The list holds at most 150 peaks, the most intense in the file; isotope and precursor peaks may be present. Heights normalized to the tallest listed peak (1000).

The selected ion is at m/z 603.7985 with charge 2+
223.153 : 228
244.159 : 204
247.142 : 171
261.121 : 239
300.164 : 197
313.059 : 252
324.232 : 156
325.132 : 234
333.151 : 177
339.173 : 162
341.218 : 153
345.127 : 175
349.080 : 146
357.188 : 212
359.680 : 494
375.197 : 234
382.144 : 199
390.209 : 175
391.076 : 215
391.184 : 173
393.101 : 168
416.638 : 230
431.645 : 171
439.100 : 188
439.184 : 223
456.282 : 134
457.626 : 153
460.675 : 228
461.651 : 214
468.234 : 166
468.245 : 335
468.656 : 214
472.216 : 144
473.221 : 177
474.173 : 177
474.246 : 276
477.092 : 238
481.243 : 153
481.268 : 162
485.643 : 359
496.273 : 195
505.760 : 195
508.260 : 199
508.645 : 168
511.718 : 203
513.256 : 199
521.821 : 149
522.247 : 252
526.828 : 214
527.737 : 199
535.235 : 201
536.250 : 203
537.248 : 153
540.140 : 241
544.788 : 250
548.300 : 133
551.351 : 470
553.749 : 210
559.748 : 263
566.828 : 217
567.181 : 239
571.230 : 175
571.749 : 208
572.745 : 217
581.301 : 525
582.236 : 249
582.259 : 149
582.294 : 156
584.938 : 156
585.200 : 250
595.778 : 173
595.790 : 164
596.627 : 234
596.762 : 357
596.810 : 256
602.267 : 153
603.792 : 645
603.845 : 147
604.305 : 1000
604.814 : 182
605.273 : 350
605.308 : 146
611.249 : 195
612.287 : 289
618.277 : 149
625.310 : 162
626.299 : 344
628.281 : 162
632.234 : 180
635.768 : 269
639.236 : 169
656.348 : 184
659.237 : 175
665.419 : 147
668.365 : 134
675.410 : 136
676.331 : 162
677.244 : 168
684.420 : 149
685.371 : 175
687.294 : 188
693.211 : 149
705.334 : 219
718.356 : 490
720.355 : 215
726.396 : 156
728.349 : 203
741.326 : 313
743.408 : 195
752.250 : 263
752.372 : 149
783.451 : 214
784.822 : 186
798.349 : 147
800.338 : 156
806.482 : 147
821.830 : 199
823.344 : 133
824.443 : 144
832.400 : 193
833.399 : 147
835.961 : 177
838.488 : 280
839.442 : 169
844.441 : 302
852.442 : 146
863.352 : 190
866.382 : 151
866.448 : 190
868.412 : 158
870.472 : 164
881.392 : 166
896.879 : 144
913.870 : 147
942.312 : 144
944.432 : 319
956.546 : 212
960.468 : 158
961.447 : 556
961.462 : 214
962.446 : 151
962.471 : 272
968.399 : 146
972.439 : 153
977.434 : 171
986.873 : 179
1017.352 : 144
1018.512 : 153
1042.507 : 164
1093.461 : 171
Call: FVQNHFTSAR (strong)
Precursor mass error: -9.7 ppm
Bond coverage: 5 of 9
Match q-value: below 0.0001
Labelled peaks:
mz,ion
247.142,b2
357.188,b3-H2O
359.680,y6 2+
375.197,b3
472.216,b4-NH3
581.301,y5
626.299,b5
718.356,y6
832.400,y7
833.399,y7 13C
944.432,b8-NH3
960.468,y8
961.447,b8
962.446,b8 13C
1042.507,y9-NH3

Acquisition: Conditions of this sample: organism: Macaca fascicularis; material: sperm. Enzyme used for proteolysis: trypsin. Instrument of acquisition: timsTOF Pro.